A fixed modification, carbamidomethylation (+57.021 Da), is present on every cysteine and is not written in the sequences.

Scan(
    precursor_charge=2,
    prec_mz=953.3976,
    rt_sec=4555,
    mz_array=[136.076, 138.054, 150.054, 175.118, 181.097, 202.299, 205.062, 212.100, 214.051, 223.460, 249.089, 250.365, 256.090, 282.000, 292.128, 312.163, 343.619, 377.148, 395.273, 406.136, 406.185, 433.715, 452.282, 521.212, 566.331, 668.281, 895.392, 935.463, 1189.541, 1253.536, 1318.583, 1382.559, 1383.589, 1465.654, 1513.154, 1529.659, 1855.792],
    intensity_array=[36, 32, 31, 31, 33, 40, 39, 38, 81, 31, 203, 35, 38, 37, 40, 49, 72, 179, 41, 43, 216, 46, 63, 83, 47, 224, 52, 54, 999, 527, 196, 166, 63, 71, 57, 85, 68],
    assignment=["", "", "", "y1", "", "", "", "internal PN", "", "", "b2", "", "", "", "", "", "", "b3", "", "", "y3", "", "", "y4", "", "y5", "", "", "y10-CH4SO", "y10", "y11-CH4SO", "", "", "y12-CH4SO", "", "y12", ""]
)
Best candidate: TM[Oxidation]QFEPNM[Oxidation]QVFDACR
Certainty: near certain
Other candidates: none
Elemental formula: C79H120N22O27S3 | Share of listed intensity explained: 69% | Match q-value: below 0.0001 | From protein: TLN (MEDL_3174, A0A8S3Q0V7) | Taxon: Mytilus edulis

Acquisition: Source organism: Mytilus edulis. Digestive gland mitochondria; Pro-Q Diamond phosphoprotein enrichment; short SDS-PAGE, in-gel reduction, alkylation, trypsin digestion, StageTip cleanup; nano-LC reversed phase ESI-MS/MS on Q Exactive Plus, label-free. Conditions of this sample: material: digestive gland mitochondria; extract: phosphoprotein enrichment; treatment: normoxic control. The proteins had been digested by trypsin.